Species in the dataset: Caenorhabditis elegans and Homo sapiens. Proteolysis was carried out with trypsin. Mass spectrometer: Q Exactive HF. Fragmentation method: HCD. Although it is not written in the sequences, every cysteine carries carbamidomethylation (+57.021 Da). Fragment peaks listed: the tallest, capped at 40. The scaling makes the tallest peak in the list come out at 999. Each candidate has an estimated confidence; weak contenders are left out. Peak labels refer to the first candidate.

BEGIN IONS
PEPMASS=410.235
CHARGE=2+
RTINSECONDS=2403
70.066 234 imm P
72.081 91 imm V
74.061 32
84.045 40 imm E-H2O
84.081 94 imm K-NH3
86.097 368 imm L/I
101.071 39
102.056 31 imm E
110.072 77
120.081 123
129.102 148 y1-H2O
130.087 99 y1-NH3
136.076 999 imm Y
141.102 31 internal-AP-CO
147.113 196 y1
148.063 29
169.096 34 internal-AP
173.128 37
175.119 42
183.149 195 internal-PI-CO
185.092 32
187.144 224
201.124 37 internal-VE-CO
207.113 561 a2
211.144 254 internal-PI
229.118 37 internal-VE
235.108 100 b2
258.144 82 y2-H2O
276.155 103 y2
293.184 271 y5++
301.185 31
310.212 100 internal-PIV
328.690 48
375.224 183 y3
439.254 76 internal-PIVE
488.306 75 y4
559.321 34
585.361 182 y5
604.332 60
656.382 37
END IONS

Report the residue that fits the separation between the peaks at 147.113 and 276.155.
Gap 129.042: glutamate (E), residue mass 129.043.

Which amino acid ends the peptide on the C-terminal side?
K = lysine.

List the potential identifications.
YAPIVEK, probability 0.99

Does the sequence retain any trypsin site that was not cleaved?
No missed cleavages.

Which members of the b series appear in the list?
b2.

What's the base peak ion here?
The peak at m/z 136.076 belongs to imm Y, i.e. the immonium ion of tyrosine.